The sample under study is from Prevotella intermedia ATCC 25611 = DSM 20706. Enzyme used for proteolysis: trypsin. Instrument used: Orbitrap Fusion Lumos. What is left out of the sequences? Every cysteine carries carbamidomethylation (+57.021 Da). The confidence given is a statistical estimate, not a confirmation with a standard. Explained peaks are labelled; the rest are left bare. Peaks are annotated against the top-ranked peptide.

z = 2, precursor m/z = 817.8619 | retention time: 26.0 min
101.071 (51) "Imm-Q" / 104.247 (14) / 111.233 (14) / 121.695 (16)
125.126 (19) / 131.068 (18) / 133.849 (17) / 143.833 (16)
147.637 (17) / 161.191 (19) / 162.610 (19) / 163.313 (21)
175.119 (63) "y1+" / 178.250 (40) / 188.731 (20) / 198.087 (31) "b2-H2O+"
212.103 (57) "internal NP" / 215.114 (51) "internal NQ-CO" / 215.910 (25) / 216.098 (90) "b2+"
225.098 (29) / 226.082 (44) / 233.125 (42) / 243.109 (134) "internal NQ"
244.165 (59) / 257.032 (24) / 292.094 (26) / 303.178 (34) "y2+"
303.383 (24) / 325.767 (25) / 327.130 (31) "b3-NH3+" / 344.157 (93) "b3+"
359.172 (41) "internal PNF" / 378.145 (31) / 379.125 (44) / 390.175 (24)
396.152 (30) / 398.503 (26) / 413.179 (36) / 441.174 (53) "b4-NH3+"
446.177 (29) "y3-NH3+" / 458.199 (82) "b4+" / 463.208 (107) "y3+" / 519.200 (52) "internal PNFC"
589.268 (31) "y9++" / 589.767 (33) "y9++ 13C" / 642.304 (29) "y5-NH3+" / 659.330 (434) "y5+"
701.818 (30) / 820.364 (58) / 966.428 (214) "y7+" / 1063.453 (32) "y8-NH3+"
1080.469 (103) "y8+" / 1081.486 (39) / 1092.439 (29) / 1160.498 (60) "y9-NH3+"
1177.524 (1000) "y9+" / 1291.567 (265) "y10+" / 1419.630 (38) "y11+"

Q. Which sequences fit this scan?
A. TNQNPNFCPVCQR
Posterior probability: 0.99

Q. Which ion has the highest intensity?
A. m/z 1177.524 is y9+: the last 9 residues (PNFCPVCQR), charge 1+.

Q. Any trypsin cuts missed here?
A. Missed cleavages: none.

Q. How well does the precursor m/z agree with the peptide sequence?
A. Since the calculated m/z is 817.8617, the error works out to +0.2 ppm.

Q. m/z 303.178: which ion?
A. What appears at m/z 303.178 is y2+, namely the last 2 residues (QR), charge 1+.